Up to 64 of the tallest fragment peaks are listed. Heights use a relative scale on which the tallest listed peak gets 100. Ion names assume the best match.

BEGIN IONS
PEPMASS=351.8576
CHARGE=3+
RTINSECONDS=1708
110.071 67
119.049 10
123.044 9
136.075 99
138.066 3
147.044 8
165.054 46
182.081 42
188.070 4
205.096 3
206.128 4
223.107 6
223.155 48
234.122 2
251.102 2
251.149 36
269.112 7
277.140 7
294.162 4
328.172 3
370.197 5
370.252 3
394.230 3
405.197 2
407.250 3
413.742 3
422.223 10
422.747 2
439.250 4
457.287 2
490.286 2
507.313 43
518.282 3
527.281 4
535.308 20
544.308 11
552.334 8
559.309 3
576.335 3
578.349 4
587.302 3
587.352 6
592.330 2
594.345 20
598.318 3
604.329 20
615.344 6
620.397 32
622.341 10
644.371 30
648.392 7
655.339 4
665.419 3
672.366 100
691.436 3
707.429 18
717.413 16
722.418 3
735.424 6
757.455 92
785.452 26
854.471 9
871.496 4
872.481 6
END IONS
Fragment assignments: 672.366 (b6), 136.075 (imm(Y)), 757.455 (a7), 110.071 (imm(H)), 223.155 (a2), 182.081 (y1), 251.149 (b2), 644.371 (a6), 785.452 (b7), 544.308 (b4), 422.223 (HRAG internal), 854.471 (b8-H2O), 269.112 (y2), 615.344 (b5), 872.481 (b8), 587.352 (a5), 370.197 (b3-H2O), 655.339 (b6-NH3), 527.281 (b4-NH3), 328.172 (b6-NH3 2+), 407.250 (LHR internal), 598.318 (b5-NH3), 251.102 (y2-H2O)
Top hit: HLHRAGLSY
Conf.: very strong
PTMs: none
Precursor mass error: -0.6 ppm
Bonds covered: 6 of 8
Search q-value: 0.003
Protein match: Zinc finger protein 644 (ZNF644, Q9H582)
Protein positions: 985-993
Stretches of unproven order: H1-L2, H3-R4

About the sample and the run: Recorded for this sample: organism: Homo sapiens infected with Mycobacterium bovis BCG; strain: THP-1; material: macrophage-like cells (PMA-differentiated); treatment: infection with BCG-GFP; extract: HLA class I-bound peptides (W6/32 immunoprecipitation); fraction: pooled even HPLC fractions. A protease was not used on the sample before the peptides were measured. Data acquired on Orbitrap Fusion Lumos.